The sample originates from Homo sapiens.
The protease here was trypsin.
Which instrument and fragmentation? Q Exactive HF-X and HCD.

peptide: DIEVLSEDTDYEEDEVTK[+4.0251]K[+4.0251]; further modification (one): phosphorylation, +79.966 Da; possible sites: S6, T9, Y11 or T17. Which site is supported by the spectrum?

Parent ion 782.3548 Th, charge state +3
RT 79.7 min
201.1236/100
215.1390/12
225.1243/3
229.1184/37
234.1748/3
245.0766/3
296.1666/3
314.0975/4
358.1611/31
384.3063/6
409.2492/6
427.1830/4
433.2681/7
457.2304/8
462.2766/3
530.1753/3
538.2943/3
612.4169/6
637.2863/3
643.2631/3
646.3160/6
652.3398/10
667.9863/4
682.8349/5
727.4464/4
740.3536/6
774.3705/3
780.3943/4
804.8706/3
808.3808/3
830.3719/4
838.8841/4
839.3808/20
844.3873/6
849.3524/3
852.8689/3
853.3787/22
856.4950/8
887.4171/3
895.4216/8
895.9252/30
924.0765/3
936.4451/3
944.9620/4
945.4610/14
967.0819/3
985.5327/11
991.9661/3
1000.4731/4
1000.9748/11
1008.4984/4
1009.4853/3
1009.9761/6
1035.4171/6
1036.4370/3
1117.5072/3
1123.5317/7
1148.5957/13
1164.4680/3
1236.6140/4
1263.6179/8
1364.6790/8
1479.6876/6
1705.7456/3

The ions y12^2 at 740.3536, y11 at 1364.6790 and y12 at 1479.6876 fit S6 and not T9. Ion(s) y9 at 1148.5957, y10 at 1263.6179 and y11 at 1364.6790: match for S6, no match for Y11. S6, not T17, is consistent with y7 at 856.4950, y8 at 985.5327 and y9 at 1148.5957. The modification is located at S6, i.e. DIEVLS[+79.9663]EDTDYEEDEVTK[+4.0251]K[+4.0251].

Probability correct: 0.99
Peak assignments: 201.1236 = a2, 229.1184 = b2, 234.1748 = TK[+4.0251] internal, 245.0766 = ED internal, 358.1611 = b3, 384.3063 = y3, 457.2304 = b4, 612.4169 = y5, 682.8349 = y11^2, 727.4464 = y6, 740.3536 = y12^2, 804.8706 = y13^2, 839.3808 = y14-H3PO4^2, 856.4950 = y7, 895.9252 = y15-H3PO4^2, 945.4610 = y16-H3PO4^2, 985.5327 = y8, 1009.9761 = y17-H3PO4^2, 1148.5957 = y9, 1263.6179 = y10, 1364.6790 = y11, 1479.6876 = y12